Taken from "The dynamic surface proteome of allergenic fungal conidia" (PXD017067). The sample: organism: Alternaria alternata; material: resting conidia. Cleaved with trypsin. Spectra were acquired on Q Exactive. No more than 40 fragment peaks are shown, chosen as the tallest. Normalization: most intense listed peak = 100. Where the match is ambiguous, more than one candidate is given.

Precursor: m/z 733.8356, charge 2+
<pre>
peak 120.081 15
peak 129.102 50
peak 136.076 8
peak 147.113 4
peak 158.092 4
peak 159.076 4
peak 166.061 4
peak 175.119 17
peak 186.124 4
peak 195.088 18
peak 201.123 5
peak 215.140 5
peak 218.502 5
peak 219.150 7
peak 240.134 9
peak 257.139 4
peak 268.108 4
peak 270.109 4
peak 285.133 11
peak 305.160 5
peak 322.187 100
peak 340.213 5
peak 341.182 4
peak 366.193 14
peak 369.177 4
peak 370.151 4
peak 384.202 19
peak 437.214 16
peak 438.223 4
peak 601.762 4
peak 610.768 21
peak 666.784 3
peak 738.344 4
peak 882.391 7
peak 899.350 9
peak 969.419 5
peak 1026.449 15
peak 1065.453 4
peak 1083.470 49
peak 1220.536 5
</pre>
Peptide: VFHGGSGSSVDDFR
ID confidence: 99%
Alternative assignments: -
Calculated mass: 1465.6586 Da | Mass error: -1.3 ppm | Share of listed intensity explained: 71% | Bonds covered: 9 of 13 | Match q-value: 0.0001 | Measured neutral mass: 1465.657 Da | Residues whose order the peaks leave open: V1-F2, G7-S8, S9-D11
Identified fragments:
  175.119 y1
  322.187 y2
  437.214 y3
  738.344 y6
  882.391 y8
  969.419 y9
  1026.449 y10
  1083.470 y11
  1220.536 y12
  610.768 y12++
  384.202 b3
  158.092 y1-NH3
  305.160 y2-NH3
  1065.453 y11-H2O
  601.762 y12-H2O++
  366.193 b3-H2O
  219.150 a2
  195.088 internal HG
  257.139 internal FH-CO
  285.133 internal FH
  120.081 imm. F